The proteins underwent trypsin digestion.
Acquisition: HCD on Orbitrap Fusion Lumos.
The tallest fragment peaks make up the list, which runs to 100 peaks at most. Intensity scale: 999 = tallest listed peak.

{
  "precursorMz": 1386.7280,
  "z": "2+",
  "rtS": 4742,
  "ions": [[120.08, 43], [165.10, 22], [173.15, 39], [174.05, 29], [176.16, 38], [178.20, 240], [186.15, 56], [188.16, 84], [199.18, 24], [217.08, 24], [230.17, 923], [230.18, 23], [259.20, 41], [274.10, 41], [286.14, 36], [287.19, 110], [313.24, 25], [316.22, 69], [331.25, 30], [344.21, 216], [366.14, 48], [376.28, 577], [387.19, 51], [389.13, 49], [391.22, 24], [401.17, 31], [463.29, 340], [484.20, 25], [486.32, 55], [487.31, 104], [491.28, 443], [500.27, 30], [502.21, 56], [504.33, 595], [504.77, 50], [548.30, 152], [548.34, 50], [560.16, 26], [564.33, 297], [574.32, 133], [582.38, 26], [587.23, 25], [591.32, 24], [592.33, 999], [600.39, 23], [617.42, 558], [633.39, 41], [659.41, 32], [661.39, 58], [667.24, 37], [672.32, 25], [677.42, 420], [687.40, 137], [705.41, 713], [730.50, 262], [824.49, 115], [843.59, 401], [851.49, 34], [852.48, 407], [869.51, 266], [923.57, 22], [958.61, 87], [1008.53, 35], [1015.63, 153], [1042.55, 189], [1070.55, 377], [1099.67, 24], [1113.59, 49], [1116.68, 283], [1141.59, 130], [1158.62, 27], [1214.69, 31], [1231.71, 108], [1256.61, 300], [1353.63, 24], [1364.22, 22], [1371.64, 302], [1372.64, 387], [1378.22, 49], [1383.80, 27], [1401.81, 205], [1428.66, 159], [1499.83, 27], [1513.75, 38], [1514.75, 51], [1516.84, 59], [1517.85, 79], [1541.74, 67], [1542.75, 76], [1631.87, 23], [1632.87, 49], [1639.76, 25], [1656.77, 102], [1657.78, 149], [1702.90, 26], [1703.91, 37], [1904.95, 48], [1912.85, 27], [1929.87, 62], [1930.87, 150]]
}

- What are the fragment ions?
  376.28 (y1 +K(+229.16)), 504.33 (y2 +Q), 617.42 (y3 +L), 730.50 (y4 +L), 843.59 (y5 +L), 958.61 (y6 +D), 1015.63 (y7 +G), 1116.68 (y8 +T), 1231.71 (y9 +D), 1401.81 (y11 +GL), 1516.84 (y12 +D), 1631.87 (y13 +D), 1702.90 (y14 +A), 287.19 (b1 +(+229.16)-G), 344.21 (b2 +G), 491.28 (b3 +F), 592.33 (b4 +T), 705.41 (b5 +I), 852.48 (b6 +F), 1070.55 (b7 +W(+31.99)), 1141.59 (b8 +A), 1256.61 (b9 +D), 1371.64 (b10 +D), 1428.66 (b11 +G), 1541.74 (b12 +L), 1656.77 (b13 +D), 1929.87 (b16 +TGD), 486.32 (y2-H2O), 487.31 (y2-NH3), 600.39 (y3-NH3), 1214.69 (y9-NH3), 1383.80 (y11-H2O), 574.32 (b4-H2O), 687.40 (b5-H2O), 1353.63 (b10-H2O), 259.20 (a1), 316.22 (a2), 463.29 (a3), 564.33 (a4), 677.42 (a5), 824.49 (a6), 1042.55 (a7), 1113.59 (a8), 1513.75 (a12), 1378.22 (p-NH3^2+), 217.08 (internal DT), 274.10 (internal DTG), 286.14 (internal DGL), 366.14 (internal FW(+31.99)), 387.19 (internal GLDT), 389.13 (internal DTGD), 401.17 (internal DDGL), 120.08 (imm F), 230.17 (intact tag), 1372.64 (b10 isotope), 1514.75 (a12 isotope), 1517.85 (y12 isotope), 1542.75 (b12 isotope), 1657.78 (b13 isotope), 1703.91 (y14 isotope)

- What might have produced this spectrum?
  (+229.16)-GGFTIFW(+31.99)ADDGLDTGDLLLQK(+229.16)
Conf.: good
Alternative assignments: none in contention